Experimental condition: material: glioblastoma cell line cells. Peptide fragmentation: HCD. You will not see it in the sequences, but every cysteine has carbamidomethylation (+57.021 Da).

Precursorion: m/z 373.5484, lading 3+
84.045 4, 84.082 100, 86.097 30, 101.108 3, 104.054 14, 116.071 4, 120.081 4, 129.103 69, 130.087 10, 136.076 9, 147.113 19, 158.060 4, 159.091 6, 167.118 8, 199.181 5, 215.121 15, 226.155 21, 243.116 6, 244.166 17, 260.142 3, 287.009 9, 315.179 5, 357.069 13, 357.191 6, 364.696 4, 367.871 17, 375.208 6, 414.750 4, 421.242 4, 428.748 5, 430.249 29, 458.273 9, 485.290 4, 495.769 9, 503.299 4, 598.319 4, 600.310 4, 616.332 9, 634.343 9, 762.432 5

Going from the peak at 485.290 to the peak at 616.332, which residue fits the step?
gap=131.042; residue=methionine (M); residue mass=131.040

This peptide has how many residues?
9 residues in total.

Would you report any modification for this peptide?
No, nothing to report.

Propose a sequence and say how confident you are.
- KMPKMKMPK (confident)

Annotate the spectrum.
84.082: imm(K-17)
101.108: a1
104.054: imm(M)
129.103: y1-18
130.087: y1-17
147.113: y1
226.155: y2-18
243.116: b2-17
244.166: y2
260.142: b2
357.191: b3
367.871: p-17^3
375.208: y3
430.249: y7^2
485.290: b4
495.769: y8^2
503.299: y4
598.319: b5-18
616.332: b5
634.343: y5
762.432: y6

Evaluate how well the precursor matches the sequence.
Expected m/z 373.5464; deviation +5.3 ppm.

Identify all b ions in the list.
b2, b3, b4 and b5.